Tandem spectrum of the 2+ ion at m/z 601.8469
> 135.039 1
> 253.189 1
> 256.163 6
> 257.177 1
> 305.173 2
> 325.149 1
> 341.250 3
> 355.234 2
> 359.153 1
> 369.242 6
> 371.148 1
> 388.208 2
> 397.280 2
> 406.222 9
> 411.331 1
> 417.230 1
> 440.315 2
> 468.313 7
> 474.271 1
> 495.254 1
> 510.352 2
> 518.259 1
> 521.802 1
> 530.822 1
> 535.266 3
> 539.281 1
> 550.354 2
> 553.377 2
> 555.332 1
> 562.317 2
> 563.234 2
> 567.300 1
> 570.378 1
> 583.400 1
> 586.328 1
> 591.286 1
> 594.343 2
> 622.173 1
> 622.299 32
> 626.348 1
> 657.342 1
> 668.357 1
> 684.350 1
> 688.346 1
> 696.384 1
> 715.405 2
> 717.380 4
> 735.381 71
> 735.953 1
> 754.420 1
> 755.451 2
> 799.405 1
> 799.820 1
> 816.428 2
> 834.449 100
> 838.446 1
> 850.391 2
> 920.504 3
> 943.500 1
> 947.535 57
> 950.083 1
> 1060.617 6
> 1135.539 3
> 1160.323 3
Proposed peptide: AAILVISETASK
Posterior probability: 99%
Modifications: none; Elemental formula: C53H95N13O18; Matched intensity: 80%; Precursor neutral mass: 1201.679 Da; Order not shown by the fragments: T9-K12
Peak labels:
mz,ion
256.16,b(3)+
341.25,a(4)+
369.24,b(4)+
397.28,int. AILV
406.22,y(4)+
468.31,b(5)+
474.27,y(9)++
521.80,y(10)-H2O++
535.27,y(5)+
622.30,y(6)+
717.38,y(7)-H2O+
735.38,y(7)+
834.45,y(8)+
947.54,y(9)+
1060.62,y(10)+

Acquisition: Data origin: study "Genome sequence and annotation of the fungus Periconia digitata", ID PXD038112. Origin (species): Periconia digitata. Sample details: strain: Y3 (CNCM I-4278); material: mycelium. Proteolysis was carried out with trypsin. These spectra were measured on timsTOF Pro.